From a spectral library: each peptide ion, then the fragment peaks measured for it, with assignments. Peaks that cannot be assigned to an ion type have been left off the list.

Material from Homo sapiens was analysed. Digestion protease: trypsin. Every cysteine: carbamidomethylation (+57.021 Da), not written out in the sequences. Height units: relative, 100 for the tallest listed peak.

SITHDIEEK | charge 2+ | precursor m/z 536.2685
436.2141:20 y7++
527.2562:24 p-H2O++
554.2578:32 b5
633.3074:29 y5
770.3633:68 y6
796.3764:20 b7
871.4153:100 y7
Confidence: almost certain

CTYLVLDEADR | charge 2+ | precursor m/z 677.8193
234.0875:8 a2
244.0726:11 b2-H2O
262.0857:18 b2
361.1796:15 y3
397.1506:7 a3
407.1349:18 b3-H2O
425.1484:47 b3
490.2275:20 y4
510.2366:10 a4
538.2310:26 b4
605.2485:36 y5
609.3013:6 a5
637.3010:11 b5
668.8080:9 p-H2O++
718.3397:100 y6
817.4024:82 y7
930.4869:48 y8
1093.5530:36 y9
1194.6001:9 y10
Confidence: almost certain